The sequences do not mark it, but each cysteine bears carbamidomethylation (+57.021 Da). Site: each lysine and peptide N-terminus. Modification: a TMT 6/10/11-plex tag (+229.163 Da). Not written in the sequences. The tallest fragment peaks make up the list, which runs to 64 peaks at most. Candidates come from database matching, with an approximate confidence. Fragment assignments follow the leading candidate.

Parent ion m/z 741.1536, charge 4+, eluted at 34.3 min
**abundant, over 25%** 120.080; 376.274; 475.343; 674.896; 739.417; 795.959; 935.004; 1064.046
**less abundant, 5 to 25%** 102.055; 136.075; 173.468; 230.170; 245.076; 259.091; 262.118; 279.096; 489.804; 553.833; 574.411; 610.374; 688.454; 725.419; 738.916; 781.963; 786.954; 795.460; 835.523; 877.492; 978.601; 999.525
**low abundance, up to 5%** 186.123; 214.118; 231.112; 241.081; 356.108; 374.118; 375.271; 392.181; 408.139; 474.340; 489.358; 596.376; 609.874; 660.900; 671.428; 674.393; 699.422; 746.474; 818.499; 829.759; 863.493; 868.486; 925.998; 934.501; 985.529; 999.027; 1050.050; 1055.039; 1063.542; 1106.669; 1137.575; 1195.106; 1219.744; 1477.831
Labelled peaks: 376.274 is y1 +K | 475.343 is y2 +V | 574.411 is y3 +V | 688.454 is y4 +N | 835.523 is y5 +F | 978.601 is b4 | 489.804 is b4++ | 1106.669 is b5 +Q | 553.833 is b5++ | 1219.744 is b6 +I | 610.374 is b6++ | 674.896 is b7++ +E | 1477.831 is b8 +E | 739.417 is b8++ | 795.959 is b9++ +L | 877.492 is b10++ +Y | 935.004 is b11++ +D | 999.525 is b12++ +E | 1064.046 is b13++ +E | 1137.575 is b14++ +F | 671.428 is y4-NH3 | 818.499 is y5-NH3 | 786.954 is b9-H2O++ | 868.486 is b10-H2O++ | 925.998 is b11-H2O++ | 1055.039 is b13-H2O++ | 186.123 is int(NV-CO) | 214.118 is int(NV) | 241.081 is int(EE-H2O) | 245.076 is int(DE) | 259.091 is int(EE) | 262.118 is int(FN) | 279.096 is int(YD) | 356.108 is int(DEE-H2O) | 374.118 is int(DEE) | 392.181 is int(YLD) | 408.139 is int(YDE) | 102.055 is Imm-E | 120.080 is Imm-F | 136.075 is Imm-Y | 230.170 is cleaved tag
Possible identities:
* KYLDQIEELYDEEFNVVK: almost certain
PTMs: only the fixed ones; Formula: C128[13C]12H216N25[15N]3O41; Error: -4.7 ppm; Backbone bonds with an ion: 14 of 17; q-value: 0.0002; Measured neutral mass: 2960.585 Da; Stretches of unproven order: K1-D4

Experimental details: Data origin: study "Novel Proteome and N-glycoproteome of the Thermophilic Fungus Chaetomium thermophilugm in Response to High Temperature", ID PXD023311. Organism(s): Thermochaetoides thermophila. Digestion protease: trypsin. Spectra were recorded on Q Exactive Plus using HCD fragmentation.